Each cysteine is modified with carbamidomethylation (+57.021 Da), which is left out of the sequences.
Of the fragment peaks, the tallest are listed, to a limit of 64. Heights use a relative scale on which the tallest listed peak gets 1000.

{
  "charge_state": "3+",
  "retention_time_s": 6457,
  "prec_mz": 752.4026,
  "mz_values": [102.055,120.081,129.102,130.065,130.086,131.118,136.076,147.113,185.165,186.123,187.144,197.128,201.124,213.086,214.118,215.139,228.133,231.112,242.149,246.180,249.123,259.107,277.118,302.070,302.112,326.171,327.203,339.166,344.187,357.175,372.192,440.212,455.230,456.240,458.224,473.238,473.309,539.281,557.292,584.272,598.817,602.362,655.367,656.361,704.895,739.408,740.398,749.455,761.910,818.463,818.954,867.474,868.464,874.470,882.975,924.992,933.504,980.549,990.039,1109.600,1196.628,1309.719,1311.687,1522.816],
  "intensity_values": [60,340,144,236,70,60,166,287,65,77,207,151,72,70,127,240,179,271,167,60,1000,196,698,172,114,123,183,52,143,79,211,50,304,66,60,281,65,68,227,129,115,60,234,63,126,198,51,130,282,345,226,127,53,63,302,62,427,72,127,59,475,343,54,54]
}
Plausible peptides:
1. EFLTEINVISEIQHENLVK | 99%
Modified residues: none | Error: +0.6 ppm | Bond coverage: 16 of 18 | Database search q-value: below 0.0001
Labelled peaks: 147.113 is y1; 246.180 is y2; 473.309 is y4; 602.362 is y5; 739.408 is y6; 867.474 is y7; 980.549 is y8; 1109.600 is y9; 1196.628 is y10; 598.817 is y10 2+; 1309.719 is y11; 655.367 is y11 2+; 704.895 is y12 2+; 1522.816 is y13; 761.910 is y13 2+; 818.463 is y14 2+; 882.975 is y15 2+; 933.504 is y16 2+; 990.039 is y17 2+; 277.118 is b2; 129.102 is y1-H2O; 130.086 is y1-NH3; 874.470 is y15-NH3 2+; 924.992 is y16-NH3 2+; 259.107 is b2-H2O; 372.192 is b3-H2O; 473.238 is b4-H2O; 102.055 is a1; 249.123 is a2; 186.123 is internal-NV-CO; 187.144 is internal-LT-CO; 197.128 is internal-LT-H2O; 201.124 is internal-IS; 214.118 is internal-NV; 215.139 is internal-LT; 228.133 is internal-IN; 242.149 is internal-IQ; 327.203 is internal-INV; 339.166 is internal-EIN-H2O; 357.175 is internal-EIN; 458.224 is internal-TEIN; 120.081 is imm. F

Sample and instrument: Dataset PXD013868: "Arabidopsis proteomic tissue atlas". This one is from Arabidopsis thaliana. Experimental condition: strain: Columbia-0; genotype: wild type. Cleavage enzyme: trypsin. Spectra were acquired by HCD fragmentation; the instrument was Q Exactive HF.